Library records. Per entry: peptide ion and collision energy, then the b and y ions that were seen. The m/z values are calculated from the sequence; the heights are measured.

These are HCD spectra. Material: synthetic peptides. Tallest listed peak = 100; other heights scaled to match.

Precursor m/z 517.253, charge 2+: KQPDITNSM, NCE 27
BEGIN PEAKS
150.058 = 90% "y(1)"
237.090 = 100% "y(2)"
257.161 = 23% "b(2)"
351.133 = 13% "y(3)"
399.211 = 6% "b(7) 2+"
442.727 = 37% "b(8) 2+"
452.181 = 16% "y(4)"
469.241 = 21% "b(4)"
582.325 = 67% "b(5)"
683.372 = 48% "b(6)"
777.345 = 43% "y(7)"
797.415 = 86% "b(7)"
884.447 = 63% "b(8)"
END PEAKS

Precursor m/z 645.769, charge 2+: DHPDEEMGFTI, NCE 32
BEGIN PEAKS
132.102 = 46% "y(1)"
233.150 = 100% "y(2)"
253.093 = 56% "b(2)"
456.164 = 9% "b(8) 2+"
465.173 = 7% "b(4)"
580.222 = 6% "b(10) 2+"
594.215 = 10% "b(5)"
723.258 = 39% "b(6)"
854.299 = 20% "b(7)"
911.320 = 85% "b(8)"
1058.388 = 40% "b(9)"
1159.436 = 8% "b(10)"
END PEAKS

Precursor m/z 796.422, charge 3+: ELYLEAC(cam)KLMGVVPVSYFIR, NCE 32
BEGIN PEAKS
175.119 = 12% "y(1)"
243.134 = 15% "b(2)"
406.197 = 9% "b(3)"
435.271 = 1% "y(3)"
441.248 = 18% "y(7) 2+"
490.782 = 3% "y(8) 2+"
519.281 = 1% "b(4)"
598.335 = 5% "y(4)"
648.324 = 4% "b(5)"
685.367 = 20% "y(5)"
719.361 = 2% "b(6)"
784.435 = 8% "y(6)"
879.392 = 2% "b(7)"
881.488 = 100% "y(7)"
980.556 = 11% "y(8)"
991.534 = 1% "y(17) 2+"
1007.487 = 3% "b(8)"
1073.065 = 2% "y(18) 2+"
1120.571 = 4% "b(9)"
1136.646 = 7% "y(10)"
1251.611 = 3% "b(10)"
1267.687 = 3% "y(11)"
1308.633 = 6% "b(11)"
1407.701 = 3% "b(12)"
END PEAKS

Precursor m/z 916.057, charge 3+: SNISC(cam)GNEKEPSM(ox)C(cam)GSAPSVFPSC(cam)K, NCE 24
BEGIN PEAKS
202.082 = 67% "b(2)"
307.143 = 4% "y(2)"
315.166 = 23% "b(3)"
394.175 = 4% "y(3)"
402.198 = 18% "b(4)"
461.229 = 27% "y(8) 2+"
491.228 = 61% "y(4)"
496.747 = 4% "y(9) 2+"
562.229 = 5% "b(5)"
608.767 = 3% "b(11) 2+"
638.297 = 35% "y(5)"
648.789 = 4% "y(12) 2+"
722.307 = 8% "y(13) 2+"
725.800 = 6% "b(13) 2+"
737.365 = 5% "y(6)"
805.816 = 2% "b(14) 2+"
814.349 = 37% "y(15) 2+"
824.397 = 4% "y(7)"
834.327 = 6% "b(15) 2+"
862.336 = 8% "b(8)"
877.843 = 8% "b(16) 2+"
913.361 = 20% "b(17) 2+"
921.450 = 100% "y(8)"
942.918 = 10% "y(17) 2+"
990.431 = 2% "b(9)"
992.487 = 15% "y(9)"
1005.404 = 2% "b(19) 2+"
1007.439 = 10% "y(18) 2+"
1054.938 = 3% "b(20) 2+"
1064.461 = 8% "y(19) 2+"
1079.519 = 7% "y(10)"
1092.972 = 32% "y(20) 2+"
1119.474 = 30% "b(10)"
1128.472 = 8% "b(21) 2+"
1136.541 = 14% "y(11)"
1172.987 = 29% "y(21) 2+"
1216.526 = 71% "b(11)"
1273.045 = 6% "y(23) 2+"
1296.571 = 12% "y(12)"
1303.558 = 6% "b(12)"
1450.594 = 5% "b(13)"
1627.691 = 2% "y(15)"
1825.715 = 4% "b(17)"
END PEAKS

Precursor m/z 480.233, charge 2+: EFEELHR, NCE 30
BEGIN PEAKS
175.119 = 43% "y(1)"
277.118 = 14% "b(2)"
277.656 = 4% "y(4) 2+"
312.178 = 60% "y(2)"
342.177 = 8% "y(5) 2+"
406.161 = 4% "b(3)"
415.711 = 18% "y(6) 2+"
425.262 = 56% "y(3)"
535.203 = 2% "b(4)"
554.305 = 69% "y(4)"
683.347 = 100% "y(5)"
785.346 = 3% "b(6)"
830.416 = 9% "y(6)"
END PEAKS

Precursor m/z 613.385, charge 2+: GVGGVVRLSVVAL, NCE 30
BEGIN PEAKS
132.102 = 37% "y(1)"
157.097 = 18% "b(2)"
203.139 = 90% "y(2)"
214.119 = 6% "b(3)"
271.140 = 11% "b(4)"
302.207 = 10% "y(3)"
313.193 = 1% "b(7) 2+"
370.208 = 8% "b(5)"
413.251 = 11% "b(9) 2+"
462.785 = 17% "b(10) 2+"
469.277 = 4% "b(6)"
512.319 = 8% "b(11) 2+"
547.838 = 2% "b(12) 2+"
625.378 = 8% "b(7)"
738.462 = 7% "b(8)"
757.493 = 7% "y(7)"
825.494 = 26% "b(9)"
856.561 = 24% "y(8)"
924.562 = 100% "b(10)"
955.630 = 5% "y(9)"
1012.651 = 4% "y(10)"
1023.631 = 87% "b(11)"
1069.673 = 34% "y(11)"
1094.668 = 23% "b(12)"
END PEAKS

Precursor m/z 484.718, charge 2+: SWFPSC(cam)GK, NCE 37
BEGIN PEAKS
147.113 = 13% "y(1)"
204.134 = 15% "y(2)"
274.119 = 75% "b(2)"
274.628 = 10% "y(5) 2+"
364.165 = 50% "y(3)"
451.197 = 37% "y(4)"
548.250 = 100% "y(5)"
695.318 = 43% "y(6)"
END PEAKS

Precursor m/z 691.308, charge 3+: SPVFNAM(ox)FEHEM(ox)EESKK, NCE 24
BEGIN PEAKS
147.113 = 9% "y(1)"
185.092 = 29% "b(2)"
284.160 = 31% "b(3)"
362.240 = 3% "y(3)"
431.229 = 11% "b(4)"
491.282 = 2% "y(4)"
517.235 = 5% "y(8) 2+"
545.272 = 4% "b(5)"
581.756 = 2% "y(9) 2+"
588.761 = 3% "b(10) 2+"
616.309 = 3% "b(6)"
620.325 = 2% "y(5)"
653.282 = 1% "b(11) 2+"
655.290 = 6% "y(10) 2+"
728.808 = 12% "y(11) 2+"
763.344 = 2% "b(7)"
764.326 = 18% "y(12) 2+"
767.360 = 2% "y(6)"
821.348 = 47% "y(13) 2+"
855.842 = 3% "b(14) 2+"
894.882 = 100% "y(14) 2+"
896.403 = 6% "y(7)"
899.358 = 2% "b(15) 2+"
944.416 = 47% "y(15) 2+"
963.406 = 4% "b(16) 2+"
992.943 = 2% "y(16) 2+"
1033.462 = 3% "y(8)"
1039.455 = 2% "b(9)"
END PEAKS

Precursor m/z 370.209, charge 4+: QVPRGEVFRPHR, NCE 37
BEGIN PEAKS
175.119 = 100% "y(1)"
205.119 = 6% "y(3) 2+"
312.178 = 19% "y(2)"
356.704 = 14% "y(5) 2+"
357.202 = 8% "b(9) 3+"
385.216 = 6% "y(9) 3+"
406.238 = 13% "y(6) 2+"
409.231 = 64% "y(3)"
417.567 = 36% "y(10) 3+"
470.759 = 4% "y(7) 2+"
499.270 = 18% "y(8) 2+"
652.355 = 4% "b(11) 2+"
END PEAKS

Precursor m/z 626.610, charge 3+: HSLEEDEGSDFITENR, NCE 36
BEGIN PEAKS
175.119 = 13% "y(1)"
225.098 = 19% "b(2)"
289.162 = 30% "y(2)"
316.672 = 1% "y(5) 2+"
338.182 = 7% "b(3)"
356.151 = 1% "b(6) 2+"
418.204 = 15% "y(3)"
420.672 = 2% "b(7) 2+"
467.225 = 18% "b(4)"
519.252 = 100% "y(4)"
596.267 = 16% "b(5)"
632.336 = 52% "y(5)"
711.294 = 35% "b(6)"
779.405 = 27% "y(6)"
840.337 = 12% "b(7)"
894.432 = 14% "y(7)"
897.358 = 8% "b(8)"
981.464 = 5% "y(8)"
984.391 = 4% "b(9)"
1038.485 = 7% "y(9)"
1099.417 = 31% "b(10)"
1246.486 = 5% "b(11)"
END PEAKS

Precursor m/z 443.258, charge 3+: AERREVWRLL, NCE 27
BEGIN PEAKS
132.102 = 18% "y(1)"
201.087 = 9% "b(2)"
257.148 = 45% "b(4) 2+"
321.670 = 55% "b(5) 2+"
401.287 = 18% "y(3)"
464.243 = 18% "b(7) 2+"
486.293 = 18% "y(7) 2+"
587.366 = 100% "y(4)"
686.435 = 45% "y(5)"
815.477 = 18% "y(6)"
END PEAKS

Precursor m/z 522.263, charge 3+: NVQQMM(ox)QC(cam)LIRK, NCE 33
BEGIN PEAKS
147.113 = 47% "y(1)"
214.119 = 100% "b(2)"
303.214 = 100% "y(2)"
342.177 = 18% "b(3)"
409.239 = 12% "y(6) 2+"
416.298 = 59% "y(3)"
482.757 = 41% "y(7) 2+"
529.382 = 47% "y(4)"
548.277 = 71% "y(8) 2+"
612.307 = 47% "y(9) 2+"
676.336 = 82% "y(10) 2+"
689.413 = 65% "y(5)"
725.870 = 12% "y(11) 2+"
817.471 = 59% "y(6)"
964.507 = 29% "y(7)"
1095.547 = 29% "y(8)"
END PEAKS

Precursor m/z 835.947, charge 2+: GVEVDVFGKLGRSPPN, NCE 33
BEGIN PEAKS
133.061 = 4% "y(1)"
157.097 = 52% "b(2)"
230.114 = 16% "y(2)"
286.140 = 75% "b(3)"
327.166 = 56% "y(3)"
385.208 = 17% "b(4)"
414.198 = 9% "y(4)"
434.754 = 2% "y(8) 2+"
463.264 = 5% "y(9) 2+"
500.235 = 48% "b(5)"
536.799 = 14% "y(10) 2+"
570.299 = 8% "y(5)"
586.333 = 17% "y(11) 2+"
599.304 = 18% "b(6)"
627.321 = 52% "y(6)"
643.846 = 16% "y(12) 2+"
672.867 = 2% "b(13) 2+"
693.380 = 21% "y(13) 2+"
721.394 = 4% "b(14) 2+"
740.405 = 53% "y(7)"
746.372 = 6% "b(7)"
757.902 = 20% "y(14) 2+"
769.920 = 2% "b(15) 2+"
803.393 = 2% "b(8)"
807.436 = 3% "y(15) 2+"
868.500 = 18% "y(8)"
925.521 = 85% "y(9)"
931.488 = 2% "b(9)"
1044.572 = 11% "b(10)"
1072.590 = 100% "y(10)"
1101.594 = 4% "b(11)"
1171.658 = 26% "y(11)"
1257.695 = 9% "b(12)"
1286.685 = 47% "y(12)"
1344.727 = 14% "b(13)"
1385.754 = 9% "y(13)"
1514.796 = 4% "y(14)"
END PEAKS